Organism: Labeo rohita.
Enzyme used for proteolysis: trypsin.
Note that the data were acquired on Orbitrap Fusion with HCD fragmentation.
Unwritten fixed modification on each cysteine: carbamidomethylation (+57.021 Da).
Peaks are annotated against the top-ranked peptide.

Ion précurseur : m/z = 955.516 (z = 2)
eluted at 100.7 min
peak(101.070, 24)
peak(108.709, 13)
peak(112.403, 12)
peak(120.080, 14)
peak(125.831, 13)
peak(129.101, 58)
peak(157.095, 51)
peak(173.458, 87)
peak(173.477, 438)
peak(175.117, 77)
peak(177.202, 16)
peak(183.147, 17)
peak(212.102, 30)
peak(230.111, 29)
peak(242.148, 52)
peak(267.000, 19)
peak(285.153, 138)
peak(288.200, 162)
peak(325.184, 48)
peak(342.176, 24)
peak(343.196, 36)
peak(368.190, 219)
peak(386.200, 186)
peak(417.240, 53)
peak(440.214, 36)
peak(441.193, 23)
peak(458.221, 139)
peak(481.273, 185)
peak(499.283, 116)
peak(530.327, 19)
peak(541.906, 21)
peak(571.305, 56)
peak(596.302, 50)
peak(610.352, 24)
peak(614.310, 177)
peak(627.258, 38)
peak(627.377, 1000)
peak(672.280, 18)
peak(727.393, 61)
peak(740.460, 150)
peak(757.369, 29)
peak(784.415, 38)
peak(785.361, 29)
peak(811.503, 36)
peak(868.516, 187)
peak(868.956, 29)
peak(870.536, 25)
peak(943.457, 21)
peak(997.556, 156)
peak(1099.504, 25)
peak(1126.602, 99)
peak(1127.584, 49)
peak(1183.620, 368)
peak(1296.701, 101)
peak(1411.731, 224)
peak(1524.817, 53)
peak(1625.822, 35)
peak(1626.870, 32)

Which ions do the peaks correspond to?
y1 +R 175.12
y2 +I 288.20
y3 +E 417.24
y4 +L 530.33
y5 +P 627.38
y6 +I 740.46
y7 +A 811.50
y8 +G 868.52
y9 +E 997.56
y10 +E 1126.60
y11 +G 1183.62
y12 +L 1296.70
y13 +D 1411.73
y14 +L 1524.82
b1 +(carb)-I 157.10
b2 +Q 285.15
b3 +T 386.20
b4 +L 499.28
b5 +D 614.31
b6 +L 727.39
b7 +G 784.42
y5-17 610.35
y16-17^2+ 868.96
b3-18 368.19
b4-18 481.27
b5-18 596.30
a1 129.10
QT-18 internal 212.10
QT internal 230.11
GAI internal 242.15
QTL-18 internal 325.18
QTL internal 343.20
QTLD internal 458.22
imm(Q) 101.07

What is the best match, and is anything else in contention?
{"(carb)-IQTLDLGEEGAIPLEIR": "high"}